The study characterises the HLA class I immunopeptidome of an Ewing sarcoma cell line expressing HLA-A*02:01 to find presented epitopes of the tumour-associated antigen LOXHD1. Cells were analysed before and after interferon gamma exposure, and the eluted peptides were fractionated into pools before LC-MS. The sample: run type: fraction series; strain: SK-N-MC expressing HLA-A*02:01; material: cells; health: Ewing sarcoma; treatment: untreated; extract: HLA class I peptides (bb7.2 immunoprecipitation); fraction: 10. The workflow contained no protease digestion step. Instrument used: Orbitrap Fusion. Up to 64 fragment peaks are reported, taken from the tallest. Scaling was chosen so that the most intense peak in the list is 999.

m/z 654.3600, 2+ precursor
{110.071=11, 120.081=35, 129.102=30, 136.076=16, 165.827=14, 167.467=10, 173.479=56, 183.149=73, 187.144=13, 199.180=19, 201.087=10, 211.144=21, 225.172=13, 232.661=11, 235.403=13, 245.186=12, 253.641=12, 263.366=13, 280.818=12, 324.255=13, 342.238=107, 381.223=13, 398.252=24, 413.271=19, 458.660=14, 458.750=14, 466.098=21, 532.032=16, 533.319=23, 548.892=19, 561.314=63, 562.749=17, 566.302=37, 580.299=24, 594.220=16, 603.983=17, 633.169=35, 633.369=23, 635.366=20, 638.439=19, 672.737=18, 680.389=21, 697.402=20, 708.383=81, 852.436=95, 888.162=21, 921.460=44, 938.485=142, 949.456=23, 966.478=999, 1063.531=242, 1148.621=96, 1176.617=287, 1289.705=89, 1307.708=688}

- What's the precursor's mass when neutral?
  (m/z − 1.00728) × 2 = 1306.705 Da.

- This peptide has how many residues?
  The peptide is 11 residues long.

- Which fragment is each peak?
  120.081 -> immonium F, 136.076 -> immonium Y, 183.149 -> internal-PL-28, 211.144 -> internal-PL, 245.186 -> y2, 342.238 -> y3, 381.223 -> b3-17, 398.252 -> b3, 533.319 -> a4, 561.314 -> b4, 580.299 -> b10-17^2, 680.389 -> a5, 708.383 -> b5, 852.436 -> b7, 938.485 -> a8, 949.456 -> b8-17, 966.478 -> b8, 1063.531 -> b9, 1148.621 -> a10, 1176.617 -> b10, 1307.708 -> p

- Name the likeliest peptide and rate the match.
  RLQYFSGNPLL (99%)

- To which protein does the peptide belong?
  Homeobox protein Hox-C11 (HOXC11, O43248), residues 294 to 304.

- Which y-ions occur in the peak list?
  y2 and y3.